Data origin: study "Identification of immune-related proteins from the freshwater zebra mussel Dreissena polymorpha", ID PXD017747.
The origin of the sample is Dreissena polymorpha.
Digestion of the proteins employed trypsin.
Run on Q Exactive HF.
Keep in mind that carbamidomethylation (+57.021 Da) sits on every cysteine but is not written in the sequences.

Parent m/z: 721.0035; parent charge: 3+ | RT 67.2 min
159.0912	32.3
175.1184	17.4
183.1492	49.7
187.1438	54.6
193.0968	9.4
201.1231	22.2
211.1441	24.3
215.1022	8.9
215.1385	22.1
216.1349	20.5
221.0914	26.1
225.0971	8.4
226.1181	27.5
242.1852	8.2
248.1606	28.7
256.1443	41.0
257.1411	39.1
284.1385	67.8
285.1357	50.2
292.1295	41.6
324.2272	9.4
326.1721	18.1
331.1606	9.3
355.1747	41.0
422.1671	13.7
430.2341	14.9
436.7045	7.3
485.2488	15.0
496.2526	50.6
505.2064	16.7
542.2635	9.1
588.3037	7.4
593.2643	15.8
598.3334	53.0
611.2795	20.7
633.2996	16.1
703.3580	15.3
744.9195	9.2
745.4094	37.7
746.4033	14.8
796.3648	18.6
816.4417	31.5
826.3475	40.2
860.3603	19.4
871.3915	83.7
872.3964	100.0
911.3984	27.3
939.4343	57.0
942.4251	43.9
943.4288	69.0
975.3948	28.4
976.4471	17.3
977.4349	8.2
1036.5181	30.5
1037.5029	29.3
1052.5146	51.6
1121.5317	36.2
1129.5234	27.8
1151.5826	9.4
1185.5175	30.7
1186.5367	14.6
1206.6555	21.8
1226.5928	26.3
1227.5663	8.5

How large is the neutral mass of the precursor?
2159.989 Da, calculated as (m/z − 1.00728) × 3.

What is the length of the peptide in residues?
The peptide is 17 residues long.

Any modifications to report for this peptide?
Yes, this peptide has oxidation on M14.

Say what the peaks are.
y3 (422.1671) | y6 (860.3603) | y7 (975.3948) | y9 (1185.5175) | y9²⁺ (593.2643) | b2 (285.1357) | b4 (485.2488) | b5 (598.3334) | b6 (745.4094) | b7 (816.4417) | y4-CH4SO (505.2064) | y5-CH4SO (633.2996) | y6-CH4SO (796.3648) | a2 (257.1411)

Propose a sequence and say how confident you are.
HFSLLFACPIDYKM(ox)CDK
P(correct): 99%
Other possibilities: none close
Probable co-eluting peptide: GYAVLICNETFR (2+, m/z 721.86): y1 (175.1184) | b2 (221.0914) | b3 (292.1295) | y6 (826.3475) | y7 (939.4343) | y8 (1052.5146) | b10 (1121.5317) | y9 (1151.5826)